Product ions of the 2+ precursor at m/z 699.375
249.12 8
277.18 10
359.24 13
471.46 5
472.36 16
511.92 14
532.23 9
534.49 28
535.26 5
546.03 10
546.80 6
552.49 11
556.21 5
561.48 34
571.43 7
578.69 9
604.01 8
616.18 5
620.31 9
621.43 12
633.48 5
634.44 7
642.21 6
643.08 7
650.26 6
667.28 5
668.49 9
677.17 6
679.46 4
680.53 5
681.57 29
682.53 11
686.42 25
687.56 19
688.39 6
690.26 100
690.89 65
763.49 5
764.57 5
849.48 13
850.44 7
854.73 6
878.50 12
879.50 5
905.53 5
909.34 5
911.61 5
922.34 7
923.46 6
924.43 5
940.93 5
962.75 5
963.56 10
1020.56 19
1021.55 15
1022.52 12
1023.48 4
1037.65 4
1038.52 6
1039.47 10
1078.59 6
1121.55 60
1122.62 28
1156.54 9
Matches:
1. LYTGNYDVIALR (confidence 0.99)
PTMs: none
Molecular formula: C64H100N16O19
Explained intensity: 48%
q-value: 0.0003
Organism: Ceratopteris richardii
Peaks accounted for: a2 (249.12) | b2 (277.18) | y3 (359.24) | y4 (472.36) | b5-17 (532.23) | y10-18^2 (552.49) | y10^2 (561.48) | y5 (571.43) | y6-18 (668.49) | y6 (686.42) | parent-18^2 (690.26) | y7 (849.48) | y7 M+1 (850.44) | b8-17 (909.34) | y8 (963.56) | y9 (1020.56) | b9 (1039.47) | y10 (1121.55) | y10 M+1 (1122.62)

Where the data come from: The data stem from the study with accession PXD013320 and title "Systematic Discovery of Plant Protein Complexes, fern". Source organism: Ceratopteris richardii. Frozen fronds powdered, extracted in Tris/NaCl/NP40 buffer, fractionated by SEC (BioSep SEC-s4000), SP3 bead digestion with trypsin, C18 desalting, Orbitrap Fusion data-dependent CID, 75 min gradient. Sample conditions: run type: fraction series; material: frond extract; extract: native extract, size exclusion chromatography. Enzyme used for proteolysis: trypsin. MS instrument: Orbitrap Fusion. The fragment scans are low resolution (about ±0.5 m/z).